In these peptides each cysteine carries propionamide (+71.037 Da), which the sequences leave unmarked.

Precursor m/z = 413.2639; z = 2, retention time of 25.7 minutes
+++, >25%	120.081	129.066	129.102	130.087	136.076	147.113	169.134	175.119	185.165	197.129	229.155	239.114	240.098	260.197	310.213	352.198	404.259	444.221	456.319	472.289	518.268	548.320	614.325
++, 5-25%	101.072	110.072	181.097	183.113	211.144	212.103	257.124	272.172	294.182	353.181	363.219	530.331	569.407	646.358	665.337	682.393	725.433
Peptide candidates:
#1 QQLPVLK (prob. 0.99)
Mods: none; Calculated monoisotopic mass: 824.5120 Da; Error: +1.5 ppm; Matched intensity: 45%; Bonds covered: 4 of 6; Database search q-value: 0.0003; Neutral mass: 824.513 Da
Ion assignments:
147.113,y1
260.197,y2
456.319,y4
569.407,y5
257.124,b2
129.102,y1-H2O
130.087,y1-NH3
239.114,b2-H2O
240.098,b2-NH3
352.198,b3-H2O
353.181,b3-NH3
548.320,b5-H2O
101.072,a1
404.259,parent-H2O^2
310.213,LPV internal

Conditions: Proteins were digested with trypsin. Measured on Q Exactive.